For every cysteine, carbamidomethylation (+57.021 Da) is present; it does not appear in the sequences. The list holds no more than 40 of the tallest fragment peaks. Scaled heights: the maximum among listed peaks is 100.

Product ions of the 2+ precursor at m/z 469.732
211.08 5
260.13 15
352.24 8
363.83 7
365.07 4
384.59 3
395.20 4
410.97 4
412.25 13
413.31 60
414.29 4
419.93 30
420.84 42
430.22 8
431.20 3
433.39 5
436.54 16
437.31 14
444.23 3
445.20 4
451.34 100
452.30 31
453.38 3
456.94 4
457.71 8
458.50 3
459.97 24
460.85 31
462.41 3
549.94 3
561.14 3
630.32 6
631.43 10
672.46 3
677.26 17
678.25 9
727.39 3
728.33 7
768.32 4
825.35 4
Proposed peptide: IPS[+79.9663]VSDLK [0.50] / LPS[+79.9663]AETLK [0.30]
Measured neutral mass: 937.449 Da
Peak assignments, assuming the first: 211.08 b(2) | 260.13 y(2) | 413.31 y(7)++ | 420.84 precursor-H3PO4++ | 444.23 y(4)-H2O | 445.20 y(4)-NH3 | 460.85 precursor-H2O++ | 561.14 y(5) | 630.32 y(6)-H3PO4 | 727.39 y(7)-H3PO4 | 728.33 y(6) | 825.35 y(7)

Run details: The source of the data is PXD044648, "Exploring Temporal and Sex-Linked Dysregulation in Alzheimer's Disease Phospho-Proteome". Derived from Mus musculus. Sample conditions: material: hippocampus; time: 9 months of age; extract: TiO2-enriched phosphopeptides. Peptides were produced with trypsin as the protease. The fragmentation method was CID, and the measurements were made on LTQ Orbitrap Elite. Fragment masses are of low resolution, good to about 0.5 m/z.